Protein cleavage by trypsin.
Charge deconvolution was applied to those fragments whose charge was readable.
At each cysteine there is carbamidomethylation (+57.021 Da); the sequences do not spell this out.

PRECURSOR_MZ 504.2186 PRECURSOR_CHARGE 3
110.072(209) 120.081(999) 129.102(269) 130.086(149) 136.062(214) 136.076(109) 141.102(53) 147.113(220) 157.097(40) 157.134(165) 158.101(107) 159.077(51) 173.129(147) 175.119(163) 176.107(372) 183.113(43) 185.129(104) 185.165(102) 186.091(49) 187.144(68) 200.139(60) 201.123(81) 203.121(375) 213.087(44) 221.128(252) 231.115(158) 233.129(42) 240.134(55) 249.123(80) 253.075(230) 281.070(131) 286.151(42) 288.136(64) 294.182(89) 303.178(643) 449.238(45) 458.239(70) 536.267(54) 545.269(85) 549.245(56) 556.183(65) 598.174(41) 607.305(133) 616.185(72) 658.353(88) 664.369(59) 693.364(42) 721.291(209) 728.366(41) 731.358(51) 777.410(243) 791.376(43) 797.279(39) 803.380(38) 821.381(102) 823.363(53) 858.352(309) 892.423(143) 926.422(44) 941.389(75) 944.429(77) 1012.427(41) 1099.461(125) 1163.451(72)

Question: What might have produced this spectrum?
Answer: FTVSAM(ox)HGDMDQR - high, 99%

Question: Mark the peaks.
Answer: imm H at 110.072; imm F at 120.081; y1 at 175.119; a2 at 221.128; b2-H2O at 231.115; b2 at 249.123; y2-NH3 at 286.151; y2 at 303.178; y4 at 549.245; y6 at 721.291; y7 at 858.352; y8-CH4SO at 941.389; y9-CH4SO at 1012.427; y10-CH4SO at 1099.461; y10 at 1163.451

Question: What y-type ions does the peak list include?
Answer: y1, y2, y4, y6, y7 and y10.

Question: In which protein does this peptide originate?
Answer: Eukaryotic initiation factor 4A (LOC118273207, A0A2H1WDX4, Spodoptera frugiperda), residues 312 to 324; it is shared, with other genes numbering 2.